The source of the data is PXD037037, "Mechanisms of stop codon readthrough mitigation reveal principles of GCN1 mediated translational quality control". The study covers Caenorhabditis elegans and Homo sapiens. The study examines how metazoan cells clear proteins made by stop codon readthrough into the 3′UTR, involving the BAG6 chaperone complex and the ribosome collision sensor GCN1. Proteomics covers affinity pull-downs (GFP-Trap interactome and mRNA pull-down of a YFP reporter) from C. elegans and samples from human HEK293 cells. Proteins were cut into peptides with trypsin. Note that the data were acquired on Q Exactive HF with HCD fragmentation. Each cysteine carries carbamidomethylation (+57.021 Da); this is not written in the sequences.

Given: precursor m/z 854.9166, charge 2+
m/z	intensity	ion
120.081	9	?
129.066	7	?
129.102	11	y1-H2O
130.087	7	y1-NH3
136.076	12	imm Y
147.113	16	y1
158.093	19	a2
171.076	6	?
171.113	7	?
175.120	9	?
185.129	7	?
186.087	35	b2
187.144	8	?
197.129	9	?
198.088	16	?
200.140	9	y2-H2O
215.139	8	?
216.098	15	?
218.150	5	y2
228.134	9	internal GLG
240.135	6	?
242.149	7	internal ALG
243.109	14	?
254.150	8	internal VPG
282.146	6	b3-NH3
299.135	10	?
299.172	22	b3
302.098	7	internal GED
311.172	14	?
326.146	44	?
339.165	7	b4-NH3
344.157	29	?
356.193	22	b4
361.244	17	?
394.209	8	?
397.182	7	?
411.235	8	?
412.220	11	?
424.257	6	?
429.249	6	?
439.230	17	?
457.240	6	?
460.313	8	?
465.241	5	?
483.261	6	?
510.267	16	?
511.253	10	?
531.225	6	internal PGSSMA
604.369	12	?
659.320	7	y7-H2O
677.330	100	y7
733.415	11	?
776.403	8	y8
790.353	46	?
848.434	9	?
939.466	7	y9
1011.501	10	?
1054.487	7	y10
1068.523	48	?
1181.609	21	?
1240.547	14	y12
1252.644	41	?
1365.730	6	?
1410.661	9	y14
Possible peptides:
1. NALGLGEDYVPGSSMAK: secure, 99%
Formula: C73H117N19O26S | Monoisotopic mass: 1707.8138 Da | Matched intensity: 40% | Bond coverage: 10 of 16 | Source protein: SRRM2 protein homolog rsr-2 (rsr-2, Q9U213) | Location: 133-149
Likely interfering peptide: GANTIAIGYDEGSVTLK, charge 2, m/z 854.94; its peaks: b2 129.066, b3 243.109, b4 344.157, y3 361.244, b5 457.240, y4 460.313, y6 604.369, y8 848.434, y9 1011.501, y10 1068.523, y11 1181.609, y12 1252.644, y13 1365.730